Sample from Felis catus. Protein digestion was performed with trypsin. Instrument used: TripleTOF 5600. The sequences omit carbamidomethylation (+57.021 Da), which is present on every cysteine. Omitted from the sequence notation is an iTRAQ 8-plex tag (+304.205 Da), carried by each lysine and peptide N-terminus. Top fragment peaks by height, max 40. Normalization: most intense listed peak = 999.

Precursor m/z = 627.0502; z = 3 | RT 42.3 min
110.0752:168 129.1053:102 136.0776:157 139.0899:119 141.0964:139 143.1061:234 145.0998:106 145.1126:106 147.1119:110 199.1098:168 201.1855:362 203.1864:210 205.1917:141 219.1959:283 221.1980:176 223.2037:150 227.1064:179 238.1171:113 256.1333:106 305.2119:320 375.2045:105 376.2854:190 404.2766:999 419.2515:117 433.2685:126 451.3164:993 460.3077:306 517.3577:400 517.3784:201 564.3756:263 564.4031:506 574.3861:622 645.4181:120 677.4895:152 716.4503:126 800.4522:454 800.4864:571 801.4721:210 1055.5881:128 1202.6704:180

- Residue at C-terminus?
  That is lysine (K).

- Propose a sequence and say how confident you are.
  1. VLGPEPTGFLLK, 99%

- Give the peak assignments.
  451.3164: y1+ +K, 564.4031: y2+ +L, 677.4895: y3+ +L, 404.2766: b1+ +V, 517.3577: b2+ +L, 574.3861: b3+ +G, 800.4864: b5+ +PE, 1055.5881: b8+ +PTG, 1202.6704: b9+ +F, 376.2854: a1+, 305.2119: tag ion

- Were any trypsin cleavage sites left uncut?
  None present.

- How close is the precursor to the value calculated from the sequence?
  The theoretical m/z is 627.0553, which gives an error of -8.1 ppm.